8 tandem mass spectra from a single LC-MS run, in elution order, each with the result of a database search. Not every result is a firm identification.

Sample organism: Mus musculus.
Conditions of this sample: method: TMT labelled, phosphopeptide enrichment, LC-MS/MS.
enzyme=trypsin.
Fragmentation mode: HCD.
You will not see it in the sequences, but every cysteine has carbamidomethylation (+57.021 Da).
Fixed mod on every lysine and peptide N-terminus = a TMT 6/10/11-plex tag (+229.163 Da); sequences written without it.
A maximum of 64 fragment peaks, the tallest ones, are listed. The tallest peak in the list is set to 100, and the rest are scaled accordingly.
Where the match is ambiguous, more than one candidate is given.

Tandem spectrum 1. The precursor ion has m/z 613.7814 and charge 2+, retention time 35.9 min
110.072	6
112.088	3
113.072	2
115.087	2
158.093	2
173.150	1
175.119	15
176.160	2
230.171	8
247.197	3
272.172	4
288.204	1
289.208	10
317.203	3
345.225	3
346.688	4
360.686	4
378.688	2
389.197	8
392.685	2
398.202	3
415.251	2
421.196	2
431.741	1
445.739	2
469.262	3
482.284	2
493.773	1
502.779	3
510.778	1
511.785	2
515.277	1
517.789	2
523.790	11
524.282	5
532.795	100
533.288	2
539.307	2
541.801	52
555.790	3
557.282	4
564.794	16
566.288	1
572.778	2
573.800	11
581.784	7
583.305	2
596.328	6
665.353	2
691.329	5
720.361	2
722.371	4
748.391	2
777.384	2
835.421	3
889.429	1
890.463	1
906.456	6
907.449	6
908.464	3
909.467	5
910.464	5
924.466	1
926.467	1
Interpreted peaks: 175.119 [y(1)+] | 288.204 [y(2)+] | 345.225 [y(3)+] | 482.284 [y(4)+] | 539.307 [y(5)+] | 596.328 [y(6)+] | 317.203 [b(1)+] | 158.093 [y(1)-NH3+] | 665.353 [y(7)-H3PO4+] | 392.685 [b(6)-H3PO4++] | 421.196 [b(7)-H3PO4++] | 289.208 [a(1)+] | 564.794 [p-H3PO4++] | 581.784 [p-CH4SO++] | 110.072 [imm H] | 112.088 [imm R-NH3] | 230.171 [whole tag]
Candidate sequences:
#1 SM[Oxidation]S[Phospho]GGHGLR (0.95)
#2 S[Phospho]M[Oxidation]SGGHGLR (0.05)
Positional isomers that this scan does not fully resolve.

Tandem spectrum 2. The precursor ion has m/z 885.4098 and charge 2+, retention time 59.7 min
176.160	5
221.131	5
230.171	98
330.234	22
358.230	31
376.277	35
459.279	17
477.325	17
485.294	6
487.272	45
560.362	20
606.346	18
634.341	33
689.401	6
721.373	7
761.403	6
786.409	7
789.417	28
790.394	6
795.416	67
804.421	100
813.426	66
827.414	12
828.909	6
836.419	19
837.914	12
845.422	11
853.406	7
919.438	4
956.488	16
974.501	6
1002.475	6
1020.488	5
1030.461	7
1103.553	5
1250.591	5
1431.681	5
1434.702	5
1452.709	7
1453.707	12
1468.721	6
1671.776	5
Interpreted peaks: 376.277 [y(1)+] | 477.325 [y(2)+] | 358.230 [b(1)+] | 487.272 [b(2)+] | 634.341 [b(3)+] | 721.373 [b(4)+] | 560.362 [y(3)-CH4SO+] | 689.401 [y(4)-CH4SO+] | 790.394 [b(5)-H3PO4+] | 919.438 [b(6)-H3PO4+] | 330.234 [a(1)+] | 459.279 [a(2)+] | 606.346 [a(3)+] | 836.419 [p-H3PO4++] | 853.406 [p-CH4SO++] | 230.171 [whole tag]
Candidate sequences:
#1 QEFSS[Phospho]EEM[Oxidation]TK (0.90)

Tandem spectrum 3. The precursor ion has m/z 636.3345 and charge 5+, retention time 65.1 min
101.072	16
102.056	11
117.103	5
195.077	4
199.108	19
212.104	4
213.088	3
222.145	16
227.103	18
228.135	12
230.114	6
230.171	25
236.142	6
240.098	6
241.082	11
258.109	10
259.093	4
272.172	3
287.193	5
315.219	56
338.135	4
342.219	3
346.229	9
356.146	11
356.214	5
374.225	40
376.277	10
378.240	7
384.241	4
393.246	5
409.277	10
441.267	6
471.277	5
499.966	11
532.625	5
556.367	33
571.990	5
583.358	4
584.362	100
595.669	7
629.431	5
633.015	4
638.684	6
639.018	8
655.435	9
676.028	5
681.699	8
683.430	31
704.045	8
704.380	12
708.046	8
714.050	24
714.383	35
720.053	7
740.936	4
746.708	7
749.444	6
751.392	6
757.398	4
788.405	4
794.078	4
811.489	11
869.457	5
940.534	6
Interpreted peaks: 376.277 [y(1)+] | 629.431 [y(3)+] | 315.219 [y(3)++] | 532.625 [y(9)+++] | 746.708 [y(15)+++] | 287.193 [b(1)+] | 374.225 [b(2)+] | 471.277 [b(3)+] | 584.362 [b(4)+] | 683.430 [b(5)+] | 811.489 [b(6)+] | 940.534 [b(7)+] | 393.246 [y(5)-H3PO4++] | 749.444 [y(9)-H3PO4++] | 356.214 [b(2)-H2O+] | 346.229 [a(2)+] | 556.367 [a(4)+] | 655.435 [a(5)+] | 199.108 [internal EP-CO] | 227.103 [internal EP] | 228.135 [internal VQ] | 230.114 [internal QE-CO] | 240.098 [internal QE-H2O] | 241.082 [internal EE-H2O] | 258.109 [internal QE] | 259.093 [internal EE] | 338.135 [internal EPE-H2O] | 356.146 [internal EPE] | 101.072 [imm Q] | 102.056 [imm E] | 230.171 [whole tag]
Candidate sequences:
#1 GSPIVQEPEEASEPKEESS[Phospho]PRK (0.95)

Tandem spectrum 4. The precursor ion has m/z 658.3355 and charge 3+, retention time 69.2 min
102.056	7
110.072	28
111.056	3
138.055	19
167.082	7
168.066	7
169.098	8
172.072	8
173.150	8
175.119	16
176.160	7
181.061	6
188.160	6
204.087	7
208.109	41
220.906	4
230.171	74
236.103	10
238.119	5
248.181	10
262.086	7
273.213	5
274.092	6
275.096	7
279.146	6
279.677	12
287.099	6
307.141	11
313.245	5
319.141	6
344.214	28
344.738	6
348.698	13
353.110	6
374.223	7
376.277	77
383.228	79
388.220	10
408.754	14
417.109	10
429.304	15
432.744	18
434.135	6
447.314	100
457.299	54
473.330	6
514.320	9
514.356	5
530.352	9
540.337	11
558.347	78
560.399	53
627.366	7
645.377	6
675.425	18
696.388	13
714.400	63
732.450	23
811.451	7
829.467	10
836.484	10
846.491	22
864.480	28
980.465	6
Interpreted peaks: 376.277 [y(1)+] | 447.314 [y(2)+] | 560.399 [y(3)+] | 675.425 [y(4)+] | 732.450 [y(5)+] | 846.491 [y(6)+] | 344.214 [b(1)+] | 457.299 [b(2)+] | 558.347 [b(3)+] | 645.377 [b(4)+] | 980.465 [b(7)+] | 829.467 [y(6)-NH3+] | 540.337 [b(3)-H2O+] | 627.366 [b(4)-H2O+] | 714.400 [b(5)-H3PO4+] | 811.451 [b(6)-H3PO4+] | 429.304 [a(2)+] | 530.352 [a(3)+] | 169.098 [internal PA] | 172.072 [internal NG] | 262.086 [internal M[Oxidation]N] | 287.099 [internal NGD] | 434.135 [internal M[Oxidation]NGD] | 230.171 [whole tag]
Candidate sequences:
#1 NLTSS[Phospho]PAM[Oxidation]NGDLAK (0.98)

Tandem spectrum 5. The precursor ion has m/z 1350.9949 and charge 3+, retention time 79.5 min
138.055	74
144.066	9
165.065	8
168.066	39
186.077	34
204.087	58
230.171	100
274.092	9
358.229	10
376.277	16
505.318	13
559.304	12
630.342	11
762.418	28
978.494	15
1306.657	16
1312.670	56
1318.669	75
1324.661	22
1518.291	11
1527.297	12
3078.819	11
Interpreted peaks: 376.277 [y(1)+] | 505.318 [y(2)+] | 762.418 [y(4)+] | 978.494 [y(6)+] | 358.229 [b(1)+] | 559.304 [b(3)+] | 630.342 [b(4)+] | 1518.291 [y(20)-NH3++] | 230.171 [whole tag]
Candidate sequences:
#1 QSNASS[Phospho]DVEVEEKETNVSKEDTDQEEK (0.45)
#2 QSNAS[Phospho]SDVEVEEKETNVSKEDTDQEEK (0.35)
Positional isomers that this scan does not fully resolve.

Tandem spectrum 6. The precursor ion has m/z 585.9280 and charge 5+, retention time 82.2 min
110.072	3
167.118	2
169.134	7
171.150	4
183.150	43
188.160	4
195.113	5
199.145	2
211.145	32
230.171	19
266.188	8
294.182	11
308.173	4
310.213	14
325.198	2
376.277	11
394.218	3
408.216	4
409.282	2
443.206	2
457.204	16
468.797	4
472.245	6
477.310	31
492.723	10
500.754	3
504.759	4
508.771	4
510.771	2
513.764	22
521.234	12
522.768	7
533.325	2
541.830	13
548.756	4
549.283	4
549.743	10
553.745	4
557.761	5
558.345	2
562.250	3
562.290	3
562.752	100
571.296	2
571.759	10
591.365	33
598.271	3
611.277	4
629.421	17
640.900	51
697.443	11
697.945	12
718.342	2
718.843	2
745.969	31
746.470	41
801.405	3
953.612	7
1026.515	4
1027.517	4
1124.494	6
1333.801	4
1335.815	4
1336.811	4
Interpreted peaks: 376.277 [y(1)+] | 629.421 [y(4)+] | 953.612 [y(7)+] | 477.310 [y(7)++] | 541.830 [y(8)++] | 591.365 [y(9)++] | 640.900 [y(10)++] | 697.443 [y(11)++] | 745.969 [y(12)++] | 457.204 [b(6)++] | 492.723 [b(7)++] | 521.234 [b(8)++] | 571.759 [b(9)++] | 718.342 [b(12)++] | 468.797 [y(7)-NH3++] | 408.216 [b(6)-H3PO4++] | 472.245 [b(8)-H3PO4++] | 1124.494 [b(9)-H2O+] | 522.768 [b(9)-H3PO4++] | 562.752 [b(9)-H2O++] | 571.296 [b(10)-H3PO4++] | 611.277 [b(10)-H2O++] | 167.118 [internal PP-CO] | 171.150 [internal VV-CO] | 183.150 [internal PI-CO] | 195.113 [internal PP] | 199.145 [internal VV] | 211.145 [internal PI] | 294.182 [internal PPV] | 310.213 [internal VPI] | 325.198 [internal PAR] | 409.282 [internal VPIV] | 230.171 [whole tag] | 697.945 [y(11)++ isotope] | 718.843 [b(12)++ isotope] | 746.470 [y(12)++ isotope]
Candidate sequences:
#1 RSSS[Phospho]GEAGTPPVPIVVEPARPGVK (0.40)
#2 RSS[Phospho]SGEAGTPPVPIVVEPARPGVK (0.30)
#3 RS[Phospho]SSGEAGTPPVPIVVEPARPGVK (0.30)
Positional isomers that this scan does not fully resolve.

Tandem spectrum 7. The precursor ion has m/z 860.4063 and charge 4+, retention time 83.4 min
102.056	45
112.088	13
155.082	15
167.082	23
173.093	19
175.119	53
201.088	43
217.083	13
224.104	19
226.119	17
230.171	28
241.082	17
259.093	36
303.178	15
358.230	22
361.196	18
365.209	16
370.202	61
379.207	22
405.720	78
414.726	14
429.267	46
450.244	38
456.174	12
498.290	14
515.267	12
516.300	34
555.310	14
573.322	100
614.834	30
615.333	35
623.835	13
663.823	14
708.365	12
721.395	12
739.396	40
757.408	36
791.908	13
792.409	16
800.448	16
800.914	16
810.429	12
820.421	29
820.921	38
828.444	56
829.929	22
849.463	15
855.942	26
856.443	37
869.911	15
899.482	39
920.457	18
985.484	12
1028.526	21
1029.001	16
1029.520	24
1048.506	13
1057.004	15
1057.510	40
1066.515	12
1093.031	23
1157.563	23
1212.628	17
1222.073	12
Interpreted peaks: 175.119 [y(1)+] | 303.178 [y(2)+] | 721.395 [y(6)+] | 849.463 [y(7)+] | 663.823 [y(11)++] | 358.230 [b(2)+] | 429.267 [b(3)+] | 516.300 [b(4)+] | 573.322 [b(5)+] | 757.408 [b(7)+] | 828.444 [b(8)+] | 899.482 [b(9)+] | 1028.526 [b(10)+] | 1157.563 [b(11)+] | 614.834 [y(11)-H3PO4++] | 791.908 [y(15)-H3PO4++] | 820.421 [y(16)-H3PO4++] | 855.942 [y(17)-H3PO4++] | 920.457 [y(18)-H3PO4++] | 1057.004 [y(21)-H3PO4++] | 498.290 [b(4)-H2O+] | 555.310 [b(5)-H2O+] | 739.396 [b(7)-H2O+] | 810.429 [b(8)-H2O+] | 800.448 [a(8)+] | 155.082 [internal GP] | 173.093 [internal AE-CO] | 201.088 [internal AE] | 217.083 [internal SE] | 226.119 [internal AGP] | 241.082 [internal EE-H2O] | 259.093 [internal EE] | 102.056 [imm E] | 112.088 [imm R-NH3] | 230.171 [whole tag] | 615.333 [y(11)-H3PO4++ isotope] | 792.409 [y(15)-H3PO4++ isotope] | 820.921 [y(16)-H3PO4++ isotope] | 856.443 [y(17)-H3PO4++ isotope]
Candidate sequences:
#1 GAASGPSAAEEAGSEEAGPAGEPRGS[Phospho]QASFLQR (0.95)

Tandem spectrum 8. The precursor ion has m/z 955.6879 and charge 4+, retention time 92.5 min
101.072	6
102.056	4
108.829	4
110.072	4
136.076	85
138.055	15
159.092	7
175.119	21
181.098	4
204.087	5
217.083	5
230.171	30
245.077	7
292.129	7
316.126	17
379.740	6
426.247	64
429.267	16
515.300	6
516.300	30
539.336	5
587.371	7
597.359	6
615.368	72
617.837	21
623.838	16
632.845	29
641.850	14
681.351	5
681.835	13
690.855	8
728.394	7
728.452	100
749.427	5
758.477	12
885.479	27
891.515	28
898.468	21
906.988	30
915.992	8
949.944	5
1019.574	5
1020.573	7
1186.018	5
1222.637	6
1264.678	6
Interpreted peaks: 175.119 [y(1)+] | 426.247 [y(4)+] | 681.835 [y(13)++] | 429.267 [b(2)+] | 516.300 [b(3)+] | 615.368 [b(4)+] | 728.452 [b(5)+] | 891.515 [b(6)+] | 1019.574 [b(7)+] | 1264.678 [y(13)-H3PO4+] | 632.845 [y(13)-H3PO4++] | 597.359 [b(4)-H2O+] | 587.371 [a(4)+] | 217.083 [internal ES] | 245.077 [internal DE] | 292.129 [internal YQ] | 101.072 [imm Q] | 102.056 [imm E] | 136.076 [imm Y] | 230.171 [whole tag] | 1020.573 [b(7)+ isotope]
Candidate sequences:
#1 AQSVLYQSDLDESESCTAEDGATSRPLSS[Phospho]PPGR (0.65)
#2 AQSVLYQSDLDESESCTAEDGATSRPLS[Phospho]SPPGR (0.10)
#3 AQSVLYQSDLDESESCTAEDGATS[Phospho]RPLSSPPGR (0.10)
#4 AQSVLYQSDLDESESCTAEDGAT[Phospho]SRPLSSPPGR (0.05)
Positional isomers that this scan does not fully resolve.